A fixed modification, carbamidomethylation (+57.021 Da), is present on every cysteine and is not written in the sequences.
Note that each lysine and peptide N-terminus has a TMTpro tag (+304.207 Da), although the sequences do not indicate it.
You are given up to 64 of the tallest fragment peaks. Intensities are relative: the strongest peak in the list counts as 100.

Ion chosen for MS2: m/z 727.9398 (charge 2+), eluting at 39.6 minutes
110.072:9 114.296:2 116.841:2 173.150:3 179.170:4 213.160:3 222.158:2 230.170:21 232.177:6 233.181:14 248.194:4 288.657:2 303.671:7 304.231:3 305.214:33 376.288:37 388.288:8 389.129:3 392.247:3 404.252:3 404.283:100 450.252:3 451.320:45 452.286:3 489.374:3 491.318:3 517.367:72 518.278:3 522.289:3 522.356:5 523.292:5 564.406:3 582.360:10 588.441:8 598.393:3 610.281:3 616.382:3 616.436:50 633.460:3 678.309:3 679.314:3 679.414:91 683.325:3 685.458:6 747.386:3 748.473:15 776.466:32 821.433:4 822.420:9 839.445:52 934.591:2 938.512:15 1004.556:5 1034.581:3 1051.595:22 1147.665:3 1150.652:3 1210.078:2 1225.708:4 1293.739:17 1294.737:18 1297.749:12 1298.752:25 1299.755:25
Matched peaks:
213.160,internal-LV
305.214,whole tag
376.288,a1
389.129,internal-CPM
404.283,b1
451.320,y1
489.374,a2
517.367,b2
582.360,y2
588.441,a3
616.436,b3
679.414,y3
748.473,a4
776.466,b4
821.433,y4-H2O
822.420,y4-NH3
839.445,y4
938.512,y5
1004.556,b6
1051.595,y6
Matches:
  VLVCPMK - 99%
Modified residues: only the fixed ones
Formula: C53[13C]14H117N11[15N]4O15S2
Calculated monoisotopic mass: 1453.8646 Da
Cleavages seen: 6 of 6
Organism: Homo sapiens
Observed mass: 1453.865 Da

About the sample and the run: In terms of species, the sample is from Homo sapiens. Thermal proteome profiling of 20 childhood B cell precursor acute lymphoblastic leukemia cell lines was used to detect functional proteoform groups from peptide melting curves and to link proteoform thermal stability to drug sensitivity. Each TMTpro 16-plex set combines eight heating temperatures (41–63 °C) of two cell lines and was deeply fractionated by HiRIEF before LC-MS/MS. Conditions of this sample: material: cells; health: childhood B cell precursor acute lymphoblastic leukemia; extract: soluble protein after heat treatment; fraction: 56. Enzyme used for proteolysis: trypsin. MS2 spectra: HCD, acquired on Q Exactive HF.